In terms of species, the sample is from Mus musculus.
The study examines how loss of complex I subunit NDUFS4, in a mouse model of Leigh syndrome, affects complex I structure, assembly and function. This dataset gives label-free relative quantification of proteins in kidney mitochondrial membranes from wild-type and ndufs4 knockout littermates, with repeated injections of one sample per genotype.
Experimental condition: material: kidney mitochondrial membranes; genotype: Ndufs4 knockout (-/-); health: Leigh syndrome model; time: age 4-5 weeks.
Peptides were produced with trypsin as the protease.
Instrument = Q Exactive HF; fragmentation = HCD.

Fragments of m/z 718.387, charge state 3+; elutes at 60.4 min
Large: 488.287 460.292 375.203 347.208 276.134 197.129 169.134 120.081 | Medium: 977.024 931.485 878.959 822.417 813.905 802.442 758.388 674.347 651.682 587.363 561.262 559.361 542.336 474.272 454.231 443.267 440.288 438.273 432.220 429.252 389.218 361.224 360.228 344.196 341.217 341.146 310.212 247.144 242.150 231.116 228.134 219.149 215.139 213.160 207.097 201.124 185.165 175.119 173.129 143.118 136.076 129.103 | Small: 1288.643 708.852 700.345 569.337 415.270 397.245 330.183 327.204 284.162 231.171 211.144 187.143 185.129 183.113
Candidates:
1) ISPVLQVQDELEKLEQER: 99%
Modifications: none; Chemical formula: C93H157N25O33; Calculated mass: 2152.1376 Da; Explained intensity: 19%; Species: Mus musculus; Measured neutral mass: 2152.139 Da
Fragment ions:
878.959  y(14)(2+)
201.124  b(2)
173.129  a(2)
758.388  y(12)(2+)
175.119  y(1)
813.905  y(13)-NH3(2+)
674.347  y(5)
561.262  y(4)
822.417  y(13)(2+)
802.442  y(6)
432.220  y(3)
651.682  y(16)(3+)
931.485  y(7)
977.024  y(16)(2+)
700.345  y(11)-NH3(2+)
1288.643  y(10)
708.852  y(11)(2+)
397.245  b(4)
183.113  b(2)-H2O